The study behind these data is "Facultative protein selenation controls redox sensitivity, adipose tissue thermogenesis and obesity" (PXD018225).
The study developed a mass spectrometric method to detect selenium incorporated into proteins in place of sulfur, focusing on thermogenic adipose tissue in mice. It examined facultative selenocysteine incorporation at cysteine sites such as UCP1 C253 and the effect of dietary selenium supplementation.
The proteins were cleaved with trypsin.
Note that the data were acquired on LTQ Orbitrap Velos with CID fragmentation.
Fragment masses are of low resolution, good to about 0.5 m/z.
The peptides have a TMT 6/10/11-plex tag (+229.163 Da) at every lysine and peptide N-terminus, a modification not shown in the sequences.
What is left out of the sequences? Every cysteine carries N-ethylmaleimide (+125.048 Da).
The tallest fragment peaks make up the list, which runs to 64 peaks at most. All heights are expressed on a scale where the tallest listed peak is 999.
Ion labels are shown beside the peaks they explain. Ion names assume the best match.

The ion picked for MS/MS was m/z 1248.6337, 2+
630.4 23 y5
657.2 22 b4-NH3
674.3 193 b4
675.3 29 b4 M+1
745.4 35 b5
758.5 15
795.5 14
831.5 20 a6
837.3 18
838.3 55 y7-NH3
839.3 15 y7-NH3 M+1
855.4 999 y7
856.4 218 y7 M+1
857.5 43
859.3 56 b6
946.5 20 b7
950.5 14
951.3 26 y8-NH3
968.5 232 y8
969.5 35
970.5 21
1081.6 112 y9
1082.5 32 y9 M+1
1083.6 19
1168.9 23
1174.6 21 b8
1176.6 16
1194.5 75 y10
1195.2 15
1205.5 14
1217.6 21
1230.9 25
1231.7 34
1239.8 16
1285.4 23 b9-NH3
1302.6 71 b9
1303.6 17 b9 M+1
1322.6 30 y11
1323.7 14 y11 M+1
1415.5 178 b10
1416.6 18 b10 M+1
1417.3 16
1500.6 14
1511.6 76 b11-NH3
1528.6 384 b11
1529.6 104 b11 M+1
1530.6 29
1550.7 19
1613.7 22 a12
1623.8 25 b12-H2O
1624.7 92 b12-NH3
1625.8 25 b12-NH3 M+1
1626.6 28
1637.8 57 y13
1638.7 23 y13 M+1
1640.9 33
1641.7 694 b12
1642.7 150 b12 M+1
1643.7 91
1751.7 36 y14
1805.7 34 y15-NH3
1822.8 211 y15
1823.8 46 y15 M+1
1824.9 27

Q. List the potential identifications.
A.
1. NTNDANSCQIIIPQNQVNR: near certain

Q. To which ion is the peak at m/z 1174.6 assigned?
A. Assignment for m/z 1174.6: b8, i.e. the first 8 residues (NTNDANSC), charge 1+.

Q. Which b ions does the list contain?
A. b4, b5, b6, b7, b8, b9, b10, b11 and b12.

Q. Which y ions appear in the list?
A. y5, y7, y8, y9, y10, y11, y13, y14 and y15.